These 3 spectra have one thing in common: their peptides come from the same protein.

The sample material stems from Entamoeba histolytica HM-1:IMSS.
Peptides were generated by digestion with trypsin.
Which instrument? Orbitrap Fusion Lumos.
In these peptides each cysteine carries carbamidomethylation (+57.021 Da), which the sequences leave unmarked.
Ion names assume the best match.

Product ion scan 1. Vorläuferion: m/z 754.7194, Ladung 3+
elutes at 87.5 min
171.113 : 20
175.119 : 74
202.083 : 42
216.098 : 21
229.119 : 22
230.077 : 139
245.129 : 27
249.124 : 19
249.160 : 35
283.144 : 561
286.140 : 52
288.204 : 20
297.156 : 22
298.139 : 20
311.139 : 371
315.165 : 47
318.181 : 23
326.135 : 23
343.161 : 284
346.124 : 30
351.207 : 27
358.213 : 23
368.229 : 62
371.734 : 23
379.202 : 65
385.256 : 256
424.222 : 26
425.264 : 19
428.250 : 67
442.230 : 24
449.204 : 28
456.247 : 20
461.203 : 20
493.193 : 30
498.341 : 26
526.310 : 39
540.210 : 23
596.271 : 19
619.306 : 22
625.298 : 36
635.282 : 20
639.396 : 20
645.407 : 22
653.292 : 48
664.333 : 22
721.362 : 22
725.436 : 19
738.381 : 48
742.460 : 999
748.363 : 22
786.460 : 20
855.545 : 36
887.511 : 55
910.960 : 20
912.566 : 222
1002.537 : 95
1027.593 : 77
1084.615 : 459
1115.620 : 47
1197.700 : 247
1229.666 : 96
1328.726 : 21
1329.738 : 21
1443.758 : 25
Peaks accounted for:
175.119 → y(1)
202.083 → a(2)
230.077 → b(2)
288.204 → y(2)
315.165 → a(3)
326.135 → b(3)-NH3
343.161 → b(3)
346.124 → internal TED
424.222 → b(4)-H2O
425.264 → y(3)
442.230 → b(4)
493.193 → internal FTED
526.310 → y(4)
639.396 → y(5)
786.460 → y(6)
887.511 → y(7)
910.960 → y(15)++
1002.537 → y(8)
1115.620 → y(9)
1229.666 → y(10)
1328.726 → y(11)
1329.738 → y(11) M+1
1443.758 → y(12)
Likeliest peptide: NDLVFTEDVNLDTFLTHLR
Certainty: confident
Apparently also in the isolation window: FYIGDGIPFIPLR/2 at m/z 754.42, with b(2) 311.139, y(3) 385.256, y(4) 498.341, b(5) 596.271, y(5) 645.407, b(6) 653.292, y(6) 742.460, y(7) 855.545, y(8) 912.566, y(9) 1027.593, y(10) 1084.615, y(11) 1197.700

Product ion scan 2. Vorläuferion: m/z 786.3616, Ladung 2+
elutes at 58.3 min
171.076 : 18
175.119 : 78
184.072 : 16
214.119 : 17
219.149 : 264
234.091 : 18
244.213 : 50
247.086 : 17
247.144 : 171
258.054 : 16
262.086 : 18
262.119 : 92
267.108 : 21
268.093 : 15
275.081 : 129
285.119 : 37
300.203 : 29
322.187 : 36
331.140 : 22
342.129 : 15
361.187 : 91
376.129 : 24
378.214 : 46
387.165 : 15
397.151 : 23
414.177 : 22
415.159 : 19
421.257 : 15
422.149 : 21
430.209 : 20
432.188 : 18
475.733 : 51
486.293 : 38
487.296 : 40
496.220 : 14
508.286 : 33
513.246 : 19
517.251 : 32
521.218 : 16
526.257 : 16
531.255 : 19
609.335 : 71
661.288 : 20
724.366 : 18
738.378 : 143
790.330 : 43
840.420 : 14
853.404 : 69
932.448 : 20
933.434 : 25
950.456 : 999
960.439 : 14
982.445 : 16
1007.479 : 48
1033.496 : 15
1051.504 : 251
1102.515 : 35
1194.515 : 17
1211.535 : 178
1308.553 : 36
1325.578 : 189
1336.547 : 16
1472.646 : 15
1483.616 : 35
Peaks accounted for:
175.119 → y(1)
219.149 → a(2)
234.091 → internal CT-CO
247.086 → internal NC-CO
247.144 → b(2)
262.086 → internal CT
262.119 → internal FN
275.081 → internal NC
322.187 → y(2)
342.129 → internal PDE
361.187 → b(3)
376.129 → internal NCT
421.257 → y(3)
422.149 → internal FNC
475.733 → y(8)++
508.286 → y(4)
517.251 → y(9)-H2O++
521.218 → b(4)
526.257 → y(9)++
609.335 → y(5)
738.378 → y(6)
853.404 → y(7)
932.448 → y(8)-H2O
933.434 → y(8)-NH3
950.456 → y(8)
1033.496 → y(9)-H2O
1051.504 → y(9)
1194.515 → y(10)-NH3
1211.535 → y(10)
1308.553 → y(11)-NH3
1325.578 → y(11)
1472.646 → y(12)
Likeliest peptide: VFNCTPDETSVFR
Certainty: confident

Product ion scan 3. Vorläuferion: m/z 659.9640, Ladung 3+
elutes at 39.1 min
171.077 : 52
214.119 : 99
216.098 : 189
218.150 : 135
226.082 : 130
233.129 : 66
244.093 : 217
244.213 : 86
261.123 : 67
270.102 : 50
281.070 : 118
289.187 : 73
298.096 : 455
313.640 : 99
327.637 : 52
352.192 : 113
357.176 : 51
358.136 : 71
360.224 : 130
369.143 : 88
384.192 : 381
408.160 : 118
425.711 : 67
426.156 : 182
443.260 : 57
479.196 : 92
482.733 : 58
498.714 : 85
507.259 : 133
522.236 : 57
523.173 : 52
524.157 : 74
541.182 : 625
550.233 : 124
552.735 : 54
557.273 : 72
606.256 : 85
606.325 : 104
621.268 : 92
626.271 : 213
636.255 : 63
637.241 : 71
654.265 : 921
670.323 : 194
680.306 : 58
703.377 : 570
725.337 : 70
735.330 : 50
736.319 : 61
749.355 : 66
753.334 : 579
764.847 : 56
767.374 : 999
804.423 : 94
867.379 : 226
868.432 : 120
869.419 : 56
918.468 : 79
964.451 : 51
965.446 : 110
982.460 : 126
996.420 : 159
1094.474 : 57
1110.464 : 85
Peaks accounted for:
214.119 → internal VN
216.098 → internal NT
218.150 → y(2)
233.129 → internal PY-CO
244.093 → internal QD
261.123 → internal PY
270.102 → a(2)
289.187 → y(3)
298.096 → b(2)
327.637 → b(5)++
352.192 → y(7)-CH4SO++
357.176 → internal QDI
358.136 → internal NEN
360.224 → y(4)
384.192 → y(7)++
408.160 → internal PYM(ox)
425.711 → y(8)-H2O++
426.156 → b(3)
443.260 → y(5)-CH4SO
479.196 → internal PYM(ox)A
482.733 → y(9)-H2O++
498.714 → b(8)++
507.259 → y(5)
523.173 → b(4)-H2O
524.157 → b(4)-NH3
541.182 → b(4)
550.233 → internal PYM(ox)AA
606.256 → b(10)++
606.325 → y(6)-CH4SO
621.268 → internal PYM(ox)AAA
626.271 → a(5)
636.255 → b(5)-H2O
637.241 → b(5)-NH3
654.265 → b(5)
670.323 → y(6)
703.377 → y(7)-CH4SO
725.337 → a(6)
735.330 → b(6)-H2O
736.319 → b(12)++
753.334 → b(6)
767.374 → y(7)
804.423 → y(8)-CH4SO
867.379 → b(7)
918.468 → y(9)-CH4SO
964.451 → y(9)-H2O
965.446 → y(9)-NH3
982.460 → y(9)
996.420 → b(8)
1094.474 → y(10)-NH3
1110.464 → b(9)
Likeliest peptide: CHQDIVNENTPYM(ox)AAAK
Certainty: confident

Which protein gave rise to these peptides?
Protein transport protein SEC23 (EHI_008730, A0A8U0WPW4).

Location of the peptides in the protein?
CHQDIVNENTPYMAAAK (277-293), VFNCTPDETSVFR (553-565), NDLVFTEDVNLDTFLTHLR (694-712).

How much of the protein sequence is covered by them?
49 of 721 residues, which is 7%.